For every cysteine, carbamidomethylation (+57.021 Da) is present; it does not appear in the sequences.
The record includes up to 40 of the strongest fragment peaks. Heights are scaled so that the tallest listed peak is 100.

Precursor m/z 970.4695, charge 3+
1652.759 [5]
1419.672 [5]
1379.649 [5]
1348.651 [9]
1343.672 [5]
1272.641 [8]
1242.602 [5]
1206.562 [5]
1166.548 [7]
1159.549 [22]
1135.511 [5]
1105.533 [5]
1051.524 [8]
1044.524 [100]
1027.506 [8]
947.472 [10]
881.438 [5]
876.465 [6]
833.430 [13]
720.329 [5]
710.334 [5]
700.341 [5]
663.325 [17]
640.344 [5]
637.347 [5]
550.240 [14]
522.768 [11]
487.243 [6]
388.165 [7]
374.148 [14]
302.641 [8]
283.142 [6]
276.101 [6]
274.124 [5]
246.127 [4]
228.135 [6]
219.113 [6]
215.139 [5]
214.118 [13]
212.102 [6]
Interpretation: NVCLNVFDRTEAFAIDPNGLLCQSR, high
PTMs: only the fixed ones
Chemical formula: C124H197N37O40S2
Monoisotopic mass: 2908.3960 Da
Error: -3.2 ppm
Protein match: ATP-dependent RNA helicase (EmuJ_000545600, A0A068Y0A4)
Location: 92-116
Precursor neutral mass: 2908.387 Da
Residues whose order the peaks leave open: N1-V2, L4-V6, F7-A12, G19-L20, C22-R25
Matched peaks:
  550.240 y4
  663.325 y5 +L
  833.430 y7 +GL
  947.472 y8 +N
  1044.524 y9 +P
  522.768 y9(2+)
  1159.549 y10 +D
  1272.641 y11 +I
  1343.672 y12 +A
  1105.533 y19(2+)
  214.118 b2 +NV
  374.148 b3 +C
  700.341 b6 +LNV
  1419.672 b12
  710.334 b12(2+)
  1027.506 y9-17
  212.102 int(PN)
  219.113 int(AF)
  228.135 int(LN)
  246.127 int(CL-28)
  274.124 int(CL)
  388.165 int(CLN)

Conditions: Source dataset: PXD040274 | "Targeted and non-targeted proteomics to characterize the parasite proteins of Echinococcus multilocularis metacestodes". Source organism: Echinococcus multilocularis. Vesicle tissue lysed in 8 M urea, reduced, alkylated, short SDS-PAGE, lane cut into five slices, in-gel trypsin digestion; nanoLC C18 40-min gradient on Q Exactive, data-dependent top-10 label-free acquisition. The sample: material: metacestode vesicle tissue; method: nanoLC C18, Q Exactive, data-dependent label-free. Enzyme: trypsin. Precursor fragmentation: HCD.